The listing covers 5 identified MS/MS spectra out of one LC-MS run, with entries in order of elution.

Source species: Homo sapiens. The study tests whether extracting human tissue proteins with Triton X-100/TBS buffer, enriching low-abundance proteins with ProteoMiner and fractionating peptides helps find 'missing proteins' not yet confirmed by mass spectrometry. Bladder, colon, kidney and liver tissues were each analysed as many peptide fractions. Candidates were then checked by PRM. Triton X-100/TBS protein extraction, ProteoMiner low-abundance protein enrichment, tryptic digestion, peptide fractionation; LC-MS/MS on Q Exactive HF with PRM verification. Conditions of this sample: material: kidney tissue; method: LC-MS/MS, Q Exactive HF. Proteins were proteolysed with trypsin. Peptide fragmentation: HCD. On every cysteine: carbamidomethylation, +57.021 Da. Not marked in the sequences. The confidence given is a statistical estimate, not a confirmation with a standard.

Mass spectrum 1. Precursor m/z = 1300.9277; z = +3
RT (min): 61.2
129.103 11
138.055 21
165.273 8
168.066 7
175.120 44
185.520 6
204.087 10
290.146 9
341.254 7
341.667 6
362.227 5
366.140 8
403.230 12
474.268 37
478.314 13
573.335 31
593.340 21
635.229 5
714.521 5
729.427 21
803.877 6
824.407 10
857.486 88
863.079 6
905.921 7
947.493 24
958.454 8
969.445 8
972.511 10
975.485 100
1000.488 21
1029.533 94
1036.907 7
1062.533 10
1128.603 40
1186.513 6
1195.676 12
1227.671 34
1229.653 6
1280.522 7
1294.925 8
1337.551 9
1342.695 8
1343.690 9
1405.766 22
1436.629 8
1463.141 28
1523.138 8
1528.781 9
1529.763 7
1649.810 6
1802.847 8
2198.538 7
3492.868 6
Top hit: KLVHDMNHPPSGEYFGQCGGCGEDVVGDGAGVVALDR isolated at M+1 (probable)
PTMs: only the fixed ones
Calculated mass: 3898.7461 Da
Bond coverage: 19 of 36
Source protein: Thyroid receptor-interacting protein 6 (TRIP6, Q15654)
Interpreted peaks:
y1 +R: 175.12
y2 +D: 290.15
y3 +L: 403.23
y4 +A: 474.27
y5 +V: 573.34
y7 +GV: 729.43
y9 +GA: 857.49
y10 +D: 972.51
y11 +G: 1029.53
y12 +V: 1128.60
y13 +V: 1227.67
y14 +D: 1342.70
y19: 1802.85
y29²⁺: 1463.14
b3 +KLV: 341.25
b4 +H: 478.31
b5 +D: 593.34
b8 +MNH: 975.49
b17²⁺: 969.45
b21²⁺: 1186.51
b8-NH3: 958.45
a8: 947.49
parent-NH3³⁺: 1294.93
y14+i: 1343.69

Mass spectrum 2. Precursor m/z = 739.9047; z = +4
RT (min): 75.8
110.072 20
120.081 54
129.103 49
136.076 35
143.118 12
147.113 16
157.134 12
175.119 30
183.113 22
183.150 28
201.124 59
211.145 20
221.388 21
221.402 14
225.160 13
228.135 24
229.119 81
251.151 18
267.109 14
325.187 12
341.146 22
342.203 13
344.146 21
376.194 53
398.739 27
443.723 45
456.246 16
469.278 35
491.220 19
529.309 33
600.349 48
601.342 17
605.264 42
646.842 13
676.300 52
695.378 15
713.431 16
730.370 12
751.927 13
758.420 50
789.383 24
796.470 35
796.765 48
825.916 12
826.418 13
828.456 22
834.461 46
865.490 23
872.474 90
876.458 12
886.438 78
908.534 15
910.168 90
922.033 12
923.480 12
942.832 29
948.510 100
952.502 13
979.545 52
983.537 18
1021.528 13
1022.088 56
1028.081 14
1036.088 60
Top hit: IDLNLDISPQRPRPTLQLPLANDGGSR (confident)
PTMs: none
Calculated mass: 2955.5890 Da
Bond coverage: 14 of 26
Source protein: Dual specificity mitogen-activated protein kinase kinase 7 (MAP2K7, O14733)
Interpreted peaks:
y1 +R: 175.12
y4 +GGS: 376.19
y5 +D: 491.22
y6 +N: 605.26
y7 +A: 676.30
y8 +L: 789.38
y9 +P: 886.44
y9²⁺: 443.72
y21³⁺: 758.42
y22³⁺ +D: 796.77
y23³⁺ +L: 834.46
y24³⁺ +N: 872.47
y25³⁺ +L: 910.17
y26³⁺ +D: 948.51
b2 +ID: 229.12
b3 +L: 342.20
b4 +N: 456.25
b17²⁺: 979.55
b18²⁺ +L: 1036.09
a2: 201.12
int LP-CO: 183.15
int LP: 211.15
int LN: 228.14

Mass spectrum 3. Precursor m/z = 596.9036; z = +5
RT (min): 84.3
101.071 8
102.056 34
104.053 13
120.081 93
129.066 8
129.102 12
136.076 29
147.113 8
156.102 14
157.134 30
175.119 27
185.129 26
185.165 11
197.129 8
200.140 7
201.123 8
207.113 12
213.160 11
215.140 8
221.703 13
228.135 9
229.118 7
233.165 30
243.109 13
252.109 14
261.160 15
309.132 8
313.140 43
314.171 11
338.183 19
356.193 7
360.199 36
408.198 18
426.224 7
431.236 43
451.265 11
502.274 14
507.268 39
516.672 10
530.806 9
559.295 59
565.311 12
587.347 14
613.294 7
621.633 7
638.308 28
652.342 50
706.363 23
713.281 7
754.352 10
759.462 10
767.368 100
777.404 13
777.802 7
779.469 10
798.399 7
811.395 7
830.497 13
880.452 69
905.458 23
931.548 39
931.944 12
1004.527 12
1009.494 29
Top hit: NHGVVMPDANKENTLNQLVGAAFGAAGQR isolated at M+1 (probable)
PTMs: none
Calculated mass: 2978.4781 Da
Bond coverage: 16 of 28
Source protein: Methylmalonate-semialdehyde/malonate-semialdehyde dehydrogenase [acylating], mitochondrial (ALDH6A1, Q02252)
Interpreted peaks:
y1 +R: 175.12
y3 +GQ: 360.20
y4 +A: 431.24
y5 +A: 502.27
y6 +G: 559.30
y7 +F: 706.36
y8 +A: 777.40
y10 +GA: 905.46
y11 +V: 1004.53
b2 +NH: 252.11
b3 +G: 309.13
b4 +V: 408.20
b5 +V: 507.27
b6 +M: 638.31
b14²⁺: 754.35
b17²⁺ +LNQ: 931.94
b17³⁺: 621.63
int VGA: 228.14
int LNQ: 356.19
immonium Q: 101.07
immonium E: 102.06
immonium M: 104.05
immonium F: 120.08

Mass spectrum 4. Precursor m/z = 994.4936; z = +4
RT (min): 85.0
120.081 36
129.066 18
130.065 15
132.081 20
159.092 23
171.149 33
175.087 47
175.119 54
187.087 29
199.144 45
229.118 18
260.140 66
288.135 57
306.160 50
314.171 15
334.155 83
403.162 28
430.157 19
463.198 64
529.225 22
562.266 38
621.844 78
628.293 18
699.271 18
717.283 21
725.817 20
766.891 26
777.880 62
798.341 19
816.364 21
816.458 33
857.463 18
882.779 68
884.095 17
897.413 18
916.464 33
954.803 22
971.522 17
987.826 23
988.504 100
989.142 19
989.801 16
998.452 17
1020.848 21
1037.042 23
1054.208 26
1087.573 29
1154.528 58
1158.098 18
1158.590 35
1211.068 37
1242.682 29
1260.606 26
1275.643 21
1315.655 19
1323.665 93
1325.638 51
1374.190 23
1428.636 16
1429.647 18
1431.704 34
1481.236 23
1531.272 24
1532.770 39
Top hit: TWDGQEVVVVDTPSFNQMLDVEKDPSRLEEEVKR (probable)
PTMs: none
Calculated mass: 3973.9368 Da
Bond coverage: 14 of 33
Source protein: GTPase IMAP family member 8 (GIMAP8, Q8ND71)
Interpreted peaks:
y1 +R: 175.12
y10: 1242.68
y10²⁺: 621.84
y14²⁺: 857.46
y16²⁺ +LD: 971.52
y17²⁺ +M: 1037.04
y19²⁺ +NQ: 1158.10
y22²⁺ +PSF: 1323.67
y22³⁺: 882.78
y23²⁺ +T: 1374.19
y23³⁺: 916.46
y24²⁺ +D: 1431.70
y24³⁺: 954.80
y25²⁺ +V: 1481.24
y25³⁺: 987.83
y26³⁺ +V: 1020.85
b2 +TW: 288.14
b3 +D: 403.16
b6 +GQE: 717.28
b6-H2O: 699.27
b7-H2O: 798.34
b8-H2O: 897.41
a2: 260.14
int VV-CO: 171.15
int VV: 199.14
int EV: 229.12
int VVD: 314.17
int DGQE: 430.16
immonium F: 120.08
immonium W: 159.09
y19²⁺+i: 1158.59

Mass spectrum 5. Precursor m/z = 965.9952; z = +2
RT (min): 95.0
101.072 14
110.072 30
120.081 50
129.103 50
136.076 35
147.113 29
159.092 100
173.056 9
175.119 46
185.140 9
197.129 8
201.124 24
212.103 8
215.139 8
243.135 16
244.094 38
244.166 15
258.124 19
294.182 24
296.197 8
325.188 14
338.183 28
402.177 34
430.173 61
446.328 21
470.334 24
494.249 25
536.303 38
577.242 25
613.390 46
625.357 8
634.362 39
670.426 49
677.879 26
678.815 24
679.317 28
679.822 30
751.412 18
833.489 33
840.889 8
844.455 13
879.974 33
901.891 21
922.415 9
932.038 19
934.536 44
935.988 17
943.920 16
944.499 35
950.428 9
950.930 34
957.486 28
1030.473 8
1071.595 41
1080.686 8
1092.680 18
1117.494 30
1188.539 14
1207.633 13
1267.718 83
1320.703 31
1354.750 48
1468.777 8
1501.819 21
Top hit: [Carbamyl]-EAWFSPVHTYPLLATR (confident)
PTMs: carbamylation on the N-terminus
Calculated mass: 1929.9737 Da
Bond coverage: 10 of 15
Source protein: Beta-1-syntrophin (SNTB1, Q13884)
Interpreted peaks:
y1 +R: 175.12
y6: 670.43
y7 +Y: 833.49
y8 +T: 934.54
y9 +H: 1071.60
y9²⁺: 536.30
y11 +PV: 1267.72
y11²⁺: 634.36
y12 +S: 1354.75
y12²⁺: 677.88
y13 +F: 1501.82
y13²⁺: 751.41
y14²⁺ +W: 844.46
y15²⁺ +A: 879.97
b1 +[Carbamyl]-E: 173.06
b2 +A: 244.09
b3 +W: 430.17
b4 +F: 577.24
y11-H2O²⁺: 625.36
a3: 402.18
parent-NH3²⁺: 957.49
int PV: 197.13
int AW: 258.12
int VHT: 338.18
immonium H: 110.07
immonium F: 120.08
immonium Y: 136.08
immonium W: 159.09